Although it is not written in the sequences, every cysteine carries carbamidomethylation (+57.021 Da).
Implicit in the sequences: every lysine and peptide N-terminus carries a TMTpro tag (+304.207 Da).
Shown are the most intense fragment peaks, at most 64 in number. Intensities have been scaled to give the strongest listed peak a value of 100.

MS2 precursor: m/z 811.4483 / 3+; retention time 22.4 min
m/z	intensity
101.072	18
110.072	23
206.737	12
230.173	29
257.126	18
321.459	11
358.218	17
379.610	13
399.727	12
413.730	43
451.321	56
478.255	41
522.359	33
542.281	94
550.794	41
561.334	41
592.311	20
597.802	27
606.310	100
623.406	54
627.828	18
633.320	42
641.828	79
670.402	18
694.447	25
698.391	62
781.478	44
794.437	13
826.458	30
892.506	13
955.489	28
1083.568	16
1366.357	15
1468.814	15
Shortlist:
* QQHQEQQALQQSATAK	99%
Mods: only the fixed ones; Precursor error: +6.8 ppm; Share of listed intensity explained: 81%; Backbone bonds with an ion: 12 of 15; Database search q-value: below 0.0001; From protein: Early endosome antigen 1 (Eea1, Q8BL66); Position in protein: 488-503
Assigned peaks: b7²⁺ at 606.310; b6²⁺ at 542.281; b8²⁺ at 641.828; b3 at 698.391; y1 at 451.321; y3 at 623.406; y5 at 781.478; b4²⁺ at 413.730; b8-NH3²⁺ at 633.320; b2 at 561.334; b5²⁺ at 478.255; y2 at 522.359; b4 at 826.458; b5 at 955.489; b7-NH3²⁺ at 597.802; y4 at 694.447; Imm-H at 110.072; internal-QQ at 257.126; a3 at 670.402; Imm-Q at 101.072; b6 at 1083.568; y6-NH3 at 892.506

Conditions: The origin of the sample is Mus musculus. Proteolysis: trypsin. Note that the instrument was Orbitrap Fusion Lumos.